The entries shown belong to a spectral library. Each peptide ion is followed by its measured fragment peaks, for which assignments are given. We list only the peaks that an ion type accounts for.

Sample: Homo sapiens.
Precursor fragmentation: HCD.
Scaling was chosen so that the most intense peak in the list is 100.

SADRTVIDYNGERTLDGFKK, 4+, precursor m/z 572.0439
102.055: 9.74 imm. E
120.081: 47.31 imm. F
129.103: 100.00 y1-H2O
130.086: 26.76 y1-NH3
131.082: 29.00 a2
136.076: 54.15 imm. Y
147.113: 55.18 y1
159.076: 37.52 b2
187.072: 5.56 int AD
201.124: 15.66 int TV
229.119: 9.31 int ID
275.208: 7.73 y2
315.664: 5.09 b6(2+)
430.203: 5.29 b4
479.301: 17.35 y4
531.254: 23.75 b5
568.275: 5.38 b10(2+)
575.813: 38.13 y10(2+)
602.328: 22.96 a6
630.321: 79.25 b6
632.838: 53.32 y11(2+)
705.862: 5.78 y12-NH3(2+)
709.694: 22.05 y18(3+)
714.366: 49.78 y12(2+)
733.378: 7.90 y19(3+)
743.401: 9.01 b7
763.366: 19.43 y13-NH3(2+)
771.882: 79.93 y13(2+)
828.409: 34.74 y14(2+)
858.435: 29.15 b8
Confidence: 99%